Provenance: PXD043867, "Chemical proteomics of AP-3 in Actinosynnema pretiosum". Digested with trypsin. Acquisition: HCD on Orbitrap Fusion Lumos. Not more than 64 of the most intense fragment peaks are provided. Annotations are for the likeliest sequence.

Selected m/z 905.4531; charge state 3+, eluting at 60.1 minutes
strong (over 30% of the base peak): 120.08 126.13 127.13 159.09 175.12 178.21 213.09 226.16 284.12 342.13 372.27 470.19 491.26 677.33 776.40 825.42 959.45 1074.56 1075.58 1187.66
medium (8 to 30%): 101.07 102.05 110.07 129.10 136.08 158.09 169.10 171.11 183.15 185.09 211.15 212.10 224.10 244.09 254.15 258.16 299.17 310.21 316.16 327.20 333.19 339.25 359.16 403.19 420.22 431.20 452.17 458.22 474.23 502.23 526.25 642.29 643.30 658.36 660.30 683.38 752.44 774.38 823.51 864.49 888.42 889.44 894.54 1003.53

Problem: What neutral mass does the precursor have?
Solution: Mass (neutral) 2713.337 Da, computed as (m/z − 1.00728) × 3.

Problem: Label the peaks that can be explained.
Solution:
175.12,y1 +R
333.19,y3 +GT
420.22,y4 +S
491.26,y5 +A
677.33,y6 +W
776.40,y7 +V
1003.53,y9 +NL
1074.56,y10 +A
1187.66,y11 +L
213.09,b2 +DP
284.12,b3 +A
431.20,b4 +F
502.23,b5 +A
660.30,b7 +TG
888.42,b9 +LD
959.45,b10 +A
158.09,y1-NH3
258.16,y2-H2O
316.16,y3-NH3
403.19,y4-NH3
474.23,y5-NH3
642.29,b7-H2O
185.09,a2
169.10,internal-PA
171.11,internal-GL
299.17,internal-LAN
327.20,internal-NLV
342.13,internal-PDE
470.19,internal-PDEQ
101.07,immonium Q
102.05,immonium E
120.08,immonium F
159.09,immonium W

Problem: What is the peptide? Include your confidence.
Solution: DPAFATGLDAPDEQVLANLVWASGTR
Confidence in the match: 0.99